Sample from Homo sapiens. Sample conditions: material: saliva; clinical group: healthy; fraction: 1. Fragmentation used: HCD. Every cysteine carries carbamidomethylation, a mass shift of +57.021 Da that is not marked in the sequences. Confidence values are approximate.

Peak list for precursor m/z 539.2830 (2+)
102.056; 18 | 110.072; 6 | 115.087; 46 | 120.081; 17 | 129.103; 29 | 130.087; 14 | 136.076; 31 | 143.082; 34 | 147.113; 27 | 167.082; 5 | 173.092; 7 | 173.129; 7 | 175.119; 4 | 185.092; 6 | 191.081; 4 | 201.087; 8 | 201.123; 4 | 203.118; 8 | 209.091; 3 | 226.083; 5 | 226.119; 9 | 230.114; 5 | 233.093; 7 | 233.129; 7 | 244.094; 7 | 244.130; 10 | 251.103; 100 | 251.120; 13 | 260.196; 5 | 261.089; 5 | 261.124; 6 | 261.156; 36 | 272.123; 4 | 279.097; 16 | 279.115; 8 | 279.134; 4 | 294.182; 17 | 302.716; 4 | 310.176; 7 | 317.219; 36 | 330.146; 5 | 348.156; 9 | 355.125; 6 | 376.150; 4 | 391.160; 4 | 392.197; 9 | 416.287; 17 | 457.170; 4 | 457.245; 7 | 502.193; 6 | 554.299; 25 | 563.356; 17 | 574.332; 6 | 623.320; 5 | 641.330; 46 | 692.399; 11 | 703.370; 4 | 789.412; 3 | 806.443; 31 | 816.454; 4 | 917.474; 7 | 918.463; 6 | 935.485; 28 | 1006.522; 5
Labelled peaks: a2 at 115.09, y3 at 317.22, b2 at 143.08, y7 at 806.44, y1-H2O at 129.10, y8 at 935.49, y1 at 147.11, immonium E at 102.06, immonium F at 120.08, y4 at 416.29, y5 at 563.36, y1-NH3 at 130.09, y6 at 692.40, a3 at 244.13, y8-H2O at 917.47, y8-NH3 at 918.46, y9 at 1006.52, y2 at 260.20, int NEF at 391.16, b3 at 272.12, y7-NH3 at 789.41
What it could be:
1. AAENEFVGLK (prob. 99%)
Elemental formula: C48H76N12O16
Monoisotopic mass: 1076.5502 Da
From protein: Keratin, type II cytoskeletal 2 oral (KRT76, Q01546)
Position in protein: 282-291
Organism: Homo sapiens
Order not fixed by the main ion series: none